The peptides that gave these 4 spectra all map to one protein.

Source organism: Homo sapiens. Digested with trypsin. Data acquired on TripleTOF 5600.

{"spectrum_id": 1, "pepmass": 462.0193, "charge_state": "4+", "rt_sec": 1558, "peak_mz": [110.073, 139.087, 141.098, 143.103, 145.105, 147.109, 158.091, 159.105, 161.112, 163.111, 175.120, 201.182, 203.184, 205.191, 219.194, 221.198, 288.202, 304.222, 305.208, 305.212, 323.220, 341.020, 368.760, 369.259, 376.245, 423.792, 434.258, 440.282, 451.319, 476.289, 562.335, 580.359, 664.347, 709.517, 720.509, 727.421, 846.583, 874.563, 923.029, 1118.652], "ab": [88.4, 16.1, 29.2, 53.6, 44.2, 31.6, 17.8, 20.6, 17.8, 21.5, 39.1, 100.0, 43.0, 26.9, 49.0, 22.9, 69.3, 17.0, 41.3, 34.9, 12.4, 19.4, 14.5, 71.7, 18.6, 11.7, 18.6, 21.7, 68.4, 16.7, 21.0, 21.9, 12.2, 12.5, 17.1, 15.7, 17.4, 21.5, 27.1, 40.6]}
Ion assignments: 451.32 [y1]; 580.36 [y2]; 727.42 [y3]; 369.26 [b1^2+]; 874.56 [b2]; 1118.65 [b4]; 709.52 [a1]; 846.58 [a2]; 923.03 [p^2+]; 110.07 [imm(H)]; 305.21 [intact tag]
Sequences that fit:
- [+304.2054]-K[+304.2054]HEDFEK[+304.2054] (0.99)

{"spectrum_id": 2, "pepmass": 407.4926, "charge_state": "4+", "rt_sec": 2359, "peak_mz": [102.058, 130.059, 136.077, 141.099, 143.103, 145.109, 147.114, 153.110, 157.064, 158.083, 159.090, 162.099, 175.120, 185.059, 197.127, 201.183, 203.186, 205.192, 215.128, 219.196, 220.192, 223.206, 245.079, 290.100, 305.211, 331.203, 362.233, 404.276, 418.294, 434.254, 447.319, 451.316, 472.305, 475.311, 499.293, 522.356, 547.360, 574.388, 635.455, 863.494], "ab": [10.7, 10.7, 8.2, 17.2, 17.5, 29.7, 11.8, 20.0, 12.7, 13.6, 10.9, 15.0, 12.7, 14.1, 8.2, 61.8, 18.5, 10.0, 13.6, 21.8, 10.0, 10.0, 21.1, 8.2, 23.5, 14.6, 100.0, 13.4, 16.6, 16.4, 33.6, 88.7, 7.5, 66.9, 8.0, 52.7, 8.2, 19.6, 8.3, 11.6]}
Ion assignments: 451.32 [y1]; 522.36 [y2]; 362.23 [b1]; 475.31 [b2]; 574.39 [b3]; 863.49 [b6]; 447.32 [a2]; 245.08 [internal DE]; 290.10 [internal SSD]; 305.21 [intact tag]
Sequences that fit:
- [+304.2054]-GLVSSDELAK[+304.2054] (0.99)

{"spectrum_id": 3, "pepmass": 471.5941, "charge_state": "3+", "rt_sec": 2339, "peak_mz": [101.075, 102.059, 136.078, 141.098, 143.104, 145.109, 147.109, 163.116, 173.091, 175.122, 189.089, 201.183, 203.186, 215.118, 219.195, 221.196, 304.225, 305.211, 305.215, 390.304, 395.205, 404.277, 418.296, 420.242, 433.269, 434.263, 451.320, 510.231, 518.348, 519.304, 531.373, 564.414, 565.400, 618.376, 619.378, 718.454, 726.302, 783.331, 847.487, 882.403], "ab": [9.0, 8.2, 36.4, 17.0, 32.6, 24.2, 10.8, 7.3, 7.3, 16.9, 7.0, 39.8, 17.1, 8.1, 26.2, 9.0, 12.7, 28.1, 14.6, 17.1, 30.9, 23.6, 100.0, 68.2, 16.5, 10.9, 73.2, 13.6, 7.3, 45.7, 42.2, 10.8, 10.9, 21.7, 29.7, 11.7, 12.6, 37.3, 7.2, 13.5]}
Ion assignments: 175.12 [y1]; 395.21 [y3]; 510.23 [y4]; 726.30 [y6]; 783.33 [y7]; 882.40 [y8]; 418.30 [b1]; 531.37 [b2]; 215.12 [y2-17]; 390.30 [a1]; 136.08 [imm(Y)]; 305.22 [intact tag]
Sequences that fit:
- [+304.2054]-LLVGSEDYGR (0.99)

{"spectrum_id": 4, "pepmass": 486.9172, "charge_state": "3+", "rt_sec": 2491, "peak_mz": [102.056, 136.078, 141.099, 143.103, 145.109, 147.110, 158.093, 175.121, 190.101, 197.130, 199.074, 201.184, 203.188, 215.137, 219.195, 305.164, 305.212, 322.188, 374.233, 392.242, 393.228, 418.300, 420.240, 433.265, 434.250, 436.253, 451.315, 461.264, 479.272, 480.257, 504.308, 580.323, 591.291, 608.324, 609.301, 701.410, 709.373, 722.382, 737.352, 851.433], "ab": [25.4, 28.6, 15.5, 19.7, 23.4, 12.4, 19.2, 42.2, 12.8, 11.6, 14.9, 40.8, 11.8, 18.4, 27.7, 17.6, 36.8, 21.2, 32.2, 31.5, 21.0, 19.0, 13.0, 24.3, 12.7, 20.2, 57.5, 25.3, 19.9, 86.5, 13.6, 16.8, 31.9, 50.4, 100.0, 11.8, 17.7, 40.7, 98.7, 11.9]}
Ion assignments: 175.12 [y1]; 322.19 [y2]; 393.23 [y3]; 480.26 [y4]; 609.30 [y5]; 722.38 [y6]; 851.43 [y7]; 392.24 [b1]; 479.27 [b2]; 608.32 [b3]; 737.35 [b4]; 158.09 [y1-17]; 305.16 [y2-17]; 591.29 [y5-18]; 461.26 [b2-18]; 580.32 [a3]; 709.37 [a4]; 102.06 [imm(E)]; 305.21 [intact tag]
Sequences that fit:
- [+304.2054]-SSEEIESAFR (0.99)

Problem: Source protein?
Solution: Spectrin alpha chain, non-erythrocytic 1 (SPTAN1, Q13813).